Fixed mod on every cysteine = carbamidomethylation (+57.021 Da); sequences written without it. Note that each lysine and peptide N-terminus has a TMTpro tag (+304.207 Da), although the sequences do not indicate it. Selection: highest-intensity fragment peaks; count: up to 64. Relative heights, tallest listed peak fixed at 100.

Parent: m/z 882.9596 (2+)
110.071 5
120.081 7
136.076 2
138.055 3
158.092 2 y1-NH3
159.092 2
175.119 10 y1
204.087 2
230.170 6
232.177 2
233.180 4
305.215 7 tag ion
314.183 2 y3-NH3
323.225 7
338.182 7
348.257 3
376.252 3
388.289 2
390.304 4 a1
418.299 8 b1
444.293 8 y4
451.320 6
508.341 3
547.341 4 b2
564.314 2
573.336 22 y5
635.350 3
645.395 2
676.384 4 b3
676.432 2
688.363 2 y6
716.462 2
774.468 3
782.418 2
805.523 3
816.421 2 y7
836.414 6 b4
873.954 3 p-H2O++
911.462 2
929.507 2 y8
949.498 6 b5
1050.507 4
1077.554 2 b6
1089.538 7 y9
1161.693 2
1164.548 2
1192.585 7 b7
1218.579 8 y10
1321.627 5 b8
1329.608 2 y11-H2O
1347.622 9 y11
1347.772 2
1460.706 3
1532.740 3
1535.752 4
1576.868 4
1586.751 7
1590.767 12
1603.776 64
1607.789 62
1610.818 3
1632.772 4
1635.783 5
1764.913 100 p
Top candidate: LEECIQDELGVR [99%]
Mods: only the fixed ones | Calculated mass: 1763.9048 Da | Mass error: -0.1 ppm | Bond coverage: 9 of 11 | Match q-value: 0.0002

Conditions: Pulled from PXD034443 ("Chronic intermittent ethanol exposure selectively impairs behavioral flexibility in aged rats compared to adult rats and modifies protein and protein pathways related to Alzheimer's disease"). Species sampled: Rattus norvegicus. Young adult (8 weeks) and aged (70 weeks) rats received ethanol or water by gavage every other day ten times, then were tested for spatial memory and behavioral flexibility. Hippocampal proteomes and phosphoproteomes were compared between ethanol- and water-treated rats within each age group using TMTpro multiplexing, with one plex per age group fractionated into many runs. Experimental condition: material: hippocampus; time: aged (70 weeks old at start); tmt mix: ethanol gavage and water gavage rats; fraction: 12. Proteolysis was carried out with trypsin. Spectra from Q Exactive HF.